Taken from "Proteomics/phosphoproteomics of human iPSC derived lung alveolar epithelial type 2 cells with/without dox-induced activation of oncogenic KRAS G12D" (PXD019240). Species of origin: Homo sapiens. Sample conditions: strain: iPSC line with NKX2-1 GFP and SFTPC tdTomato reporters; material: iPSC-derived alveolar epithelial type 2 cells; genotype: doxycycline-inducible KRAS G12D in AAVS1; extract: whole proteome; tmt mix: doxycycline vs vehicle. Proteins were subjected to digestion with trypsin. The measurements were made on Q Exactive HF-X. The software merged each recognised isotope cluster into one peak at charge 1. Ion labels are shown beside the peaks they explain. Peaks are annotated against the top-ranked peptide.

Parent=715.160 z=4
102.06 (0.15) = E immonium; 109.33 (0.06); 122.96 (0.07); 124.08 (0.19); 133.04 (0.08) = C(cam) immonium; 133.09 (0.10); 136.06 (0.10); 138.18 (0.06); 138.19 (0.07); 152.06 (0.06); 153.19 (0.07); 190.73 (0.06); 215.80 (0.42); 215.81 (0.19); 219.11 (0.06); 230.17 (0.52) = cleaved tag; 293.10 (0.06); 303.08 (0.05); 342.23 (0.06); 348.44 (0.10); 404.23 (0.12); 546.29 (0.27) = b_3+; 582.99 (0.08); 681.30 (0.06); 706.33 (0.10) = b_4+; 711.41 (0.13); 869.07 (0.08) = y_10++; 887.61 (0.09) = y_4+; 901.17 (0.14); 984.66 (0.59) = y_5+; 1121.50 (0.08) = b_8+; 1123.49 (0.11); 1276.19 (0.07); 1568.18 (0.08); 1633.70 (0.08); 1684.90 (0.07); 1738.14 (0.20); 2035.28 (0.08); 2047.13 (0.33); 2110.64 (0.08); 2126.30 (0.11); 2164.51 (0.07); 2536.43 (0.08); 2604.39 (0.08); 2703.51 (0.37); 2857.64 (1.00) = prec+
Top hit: (tmt)-C(cam)GVC(cam)NEATPIK(tmt)NAPPGK(tmt)K(tmt) (prob. 0.90)
Modifications: a TMT 6/10/11-plex tag on the N-terminus, carbamidomethylation on C1, carbamidomethylation on C4, a TMT 6/10/11-plex tag on K11, a TMT 6/10/11-plex tag on K17 and a TMT 6/10/11-plex tag on K18; Molecular formula: C113[13C]16H217N29[15N]4O34S2; Explained intensity: 42%; Bond coverage: 5 of 17; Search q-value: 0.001; Species: Homo sapiens; Observed mass: 2856.611 Da